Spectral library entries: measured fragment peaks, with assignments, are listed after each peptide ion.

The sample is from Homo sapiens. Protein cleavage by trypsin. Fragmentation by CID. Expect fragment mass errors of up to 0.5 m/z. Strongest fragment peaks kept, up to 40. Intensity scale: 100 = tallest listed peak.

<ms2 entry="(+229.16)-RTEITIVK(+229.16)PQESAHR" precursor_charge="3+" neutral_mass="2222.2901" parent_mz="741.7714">
<moz>470.35 592.01 641.27 661.31 674.61 683.92 689.36 690.28 692.55 700.62 702.39 707.20 708.07 709.57 710.44 715.79 721.84 722.46 723.50 724.41 725.45 727.41 730.63 732.36 733.20 735.81 804.66 824.46 825.49 869.31 877.75 912.24 919.74 998.29 1011.34 1025.25 1026.29 1033.45 1034.28 1035.20</moz>
<h>22 19 17 33 19 29 40 17 21 91 17 24 15 83 21 23 78 29 41 56 16 37 35 38 35 37 16 50 17 20 69 15 27 19 21 100 28 54 75 45</h>
<annotation>"y4" "" "y9++" "" "" "b14+++" "" "" "" "b8++" "" "" "" "" "" "" "" "" "" "" "" "y6" "" "" "" "precursor-H2O+++" "" "y7" "y7 iso1" "y13++ or b11-NH3++" "b11++" "b12-H2O++" "y14++" "" "" "b14++" "" "" "" ""</annotation>
</ms2>
Confidence: 0.99

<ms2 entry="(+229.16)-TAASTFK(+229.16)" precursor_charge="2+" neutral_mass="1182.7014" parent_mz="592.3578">
<moz>230.17 331.24 376.39 402.34 426.79 473.32 474.36 477.34 558.13 560.81 562.07 565.72 569.61 570.51 571.47 574.37 576.60 577.46 581.26 583.44 584.59 586.02 586.89 624.45 707.52 711.38 729.15 782.49 801.85 808.43 853.50 854.64 954.59 955.53 1025.63 1026.61 1027.72 1028.64 1029.64 1030.66</moz>
<h>6 5 4 4 5 13 4 7 5 100 4 4 4 16 4 5 6 5 5 42 3 7 4 4 5 13 4 11 4 4 12 5 7 4 8 16 13 8 18 5</h>
<annotation>"" "b1" "y1" "b2" "" "b3" "b3 iso1" "" "" "" "" "" "" "" "" "" "" "" "" "precursor-H2O++" "" "" "" "y3" "" "y4" "" "y5" "" "b6" "y6" "y6 iso1" "" "" "" "" "" "" "" ""</annotation>
</ms2>
Confidence: 0.90

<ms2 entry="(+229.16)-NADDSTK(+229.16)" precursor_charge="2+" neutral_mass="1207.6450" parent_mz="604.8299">
<moz>230.26 308.65 322.71 367.82 376.38 431.59 474.28 530.33 547.34 551.48 552.50 554.98 564.31 565.26 566.24 569.60 570.33 572.59 573.47 580.53 582.22 583.16 586.62 587.42 592.65 595.97 596.92 598.92 645.29 646.27 679.37 794.44 950.40 1050.65 1051.63 1052.63 1053.61 1054.58 1150.61 1151.66</moz>
<h>7 7 23 8 9 8 6 19 5 7 9 10 43 6 40 18 9 7 25 9 5 19 7 8 6 42 8 100 26 6 15 8 6 9 14 14 11 13 14 8</h>
<annotation>"" "" "" "" "y1" "" "" "b3" "y3-NH3" "" "" "" "y3" "y3 iso1" "" "" "" "" "" "" "" "" "" "" "" "precursor-H2O++" "" "" "b4" "b4 iso1" "y4" "y5" "" "" "" "" "" "" "" ""</annotation>
</ms2>
Confidence: 0.95

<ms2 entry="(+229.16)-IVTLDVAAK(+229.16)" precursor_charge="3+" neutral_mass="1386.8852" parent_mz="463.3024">
<moz>170.07 257.21 309.22 376.31 377.35 386.43 396.97 403.10 403.94 425.37 430.04 435.95 436.84 442.71 445.47 446.21 447.36 448.64 451.82 454.09 454.97 457.23 470.67 471.34 471.96 501.32 506.96 507.88 510.17 510.86 518.43 519.38 579.91 594.85 617.43 672.42 771.46 772.46 773.30 870.57</moz>
<h>7 9 7 26 6 16 3 5 4 5 5 71 8 3 24 100 57 19 6 17 9 6 3 30 21 6 54 7 20 5 22 6 3 14 3 4 22 10 3 3</h>
<annotation>"" "" "y4++" "y1" "" "b5++" "" "" "" "" "" "b6++" "" "" "" "" "" "" "" "" "" "" "" "b7++" "" "y3-NH3" "b8++" "" "" "" "y3" "y3 iso1" "" "" "y4" "" "b5" "b5 iso1" "" "b6"</annotation>
</ms2>
Confidence: 0.99

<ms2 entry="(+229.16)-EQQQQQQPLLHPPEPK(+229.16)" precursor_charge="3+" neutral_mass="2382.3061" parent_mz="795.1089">
<moz>376.36 398.69 473.35 474.36 500.44 564.49 584.35 602.45 615.43 628.83 681.31 699.41 700.36 737.27 743.54 746.62 756.09 760.19 762.59 763.30 764.10 766.30 770.84 772.11 773.44 777.42 778.28 779.70 780.60 783.44 784.26 786.08 786.79 843.03 956.13 999.59 1127.59 1128.65 1450.79 1451.82</moz>
<h>20 42 99 17 16 39 18 18 25 18 18 62 18 17 17 40 17 54 62 30 23 18 37 41 28 100 75 29 64 26 19 65 28 21 43 42 78 35 39 34</h>
<annotation>"y1" "y5++" "y2" "y2 iso1" "b6++" "b7++" "y3-H2O" "y3" "b3" "y9++" "" "y4" "y4 iso1" "" "b4" "" "" "" "" "" "" "" "" "" "" "" "" "" "" "" "" "" "" "b12++" "b14++" "b6" "b7" "b7 iso1" "b10" "b10 iso1"</annotation>
</ms2>
Confidence: 0.99